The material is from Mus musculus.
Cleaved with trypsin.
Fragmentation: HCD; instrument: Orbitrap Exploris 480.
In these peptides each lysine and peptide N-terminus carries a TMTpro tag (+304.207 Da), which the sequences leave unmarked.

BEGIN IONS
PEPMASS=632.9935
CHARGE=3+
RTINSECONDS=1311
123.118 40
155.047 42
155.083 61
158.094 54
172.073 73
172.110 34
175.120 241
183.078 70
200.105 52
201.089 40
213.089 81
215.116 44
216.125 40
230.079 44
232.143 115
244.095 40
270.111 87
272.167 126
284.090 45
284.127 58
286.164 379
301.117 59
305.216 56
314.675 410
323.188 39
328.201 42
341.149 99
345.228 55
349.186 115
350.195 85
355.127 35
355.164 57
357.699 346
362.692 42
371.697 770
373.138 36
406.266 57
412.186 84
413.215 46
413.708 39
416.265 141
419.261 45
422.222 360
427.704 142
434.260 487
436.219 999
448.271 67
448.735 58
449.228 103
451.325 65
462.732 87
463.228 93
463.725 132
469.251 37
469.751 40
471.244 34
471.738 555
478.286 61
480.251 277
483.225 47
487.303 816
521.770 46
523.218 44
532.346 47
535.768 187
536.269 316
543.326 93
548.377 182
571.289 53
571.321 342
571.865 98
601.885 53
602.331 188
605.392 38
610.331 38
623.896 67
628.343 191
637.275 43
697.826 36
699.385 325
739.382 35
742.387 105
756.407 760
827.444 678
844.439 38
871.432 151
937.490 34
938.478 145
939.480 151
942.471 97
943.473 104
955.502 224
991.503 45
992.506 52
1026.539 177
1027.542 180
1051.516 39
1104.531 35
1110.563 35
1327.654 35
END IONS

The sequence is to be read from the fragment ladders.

Precursor record: m/z 632.9935 | charge 3+ | neutral mass 1895.959 Da.

y series, C-terminal residue first, counted from water plus a proton (19.018):
y1 175.120: +156.102 = R
y2 232.143: +57.023 = G
y3 345.228: +113.085 = L/I
y4 416.265: +71.037 = A
y5 487.303: +71.038 = A
y6 602.331: +115.028 = D
y7 699.385: +97.054 = P
y8 756.407: +57.022 = G
y9 827.444: +71.037 = A
y10 955.502: +128.058 = Q
y11 1026.539: +71.037 = A
From the end of the y ladder to the whole peptide (MH+): 870.43 = an unresolved gap

From the N-terminus, the b series, with one proton (1.007) as its origin:
b1 434.260: +433.253 = E with the terminal +304.21
b2 571.321: +137.061 = H
b3 628.343: +57.022 = G
b4 742.387: +114.044 = N
b5 871.432: +129.045 = E
b6 942.471: +71.039 = A

The spectrum is assigned to EHGNEAQAGPDAALGR, calculated mass 1895.941 Da. The ladders do not distinguish L from I.

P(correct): 0.99
Peak assignments:
155.083	GP internal
158.094	y1-NH3
172.073	GN internal
172.110	AQ-CO internal
175.120	y1
183.078	EA-H2O internal
200.105	AQ internal
201.089	EA internal
213.089	PD internal
215.116	y2-NH3
232.143	y2
244.095	NE internal
270.111	GPD internal
284.127	PDA internal
286.164	b2(2+)
301.117	GNE internal
305.216	whole tag
314.675	b3(2+)
328.201	y3-NH3
341.149	AGPD internal
345.228	y3
350.195	y7(2+)
355.164	PDAA internal
362.692	b4-H2O(2+)
371.697	b4(2+)
406.266	a1
416.265	y4
427.704	b5-NH3(2+)
434.260	b1
436.219	b5(2+)
462.732	b6-H2O(2+)
463.228	b6-NH3(2+)
469.251	y10-H2O(2+)
469.751	y10-H2O(2+) 13C
471.738	b6(2+)
487.303	y5
535.768	b7(2+)
543.326	a2
571.289	b8(2+)
571.321	b2
602.331	y6
610.331	b3-H2O
628.343	b3
699.385	y7
739.382	y8-NH3
742.387	b4
756.407	y8
827.444	y9
871.432	b5
937.490	y10-H2O
938.478	y10-NH3
939.480	y10-NH3 13C
942.471	b6
943.473	b6 13C
955.502	y10
1026.539	y11
1027.542	y11 13C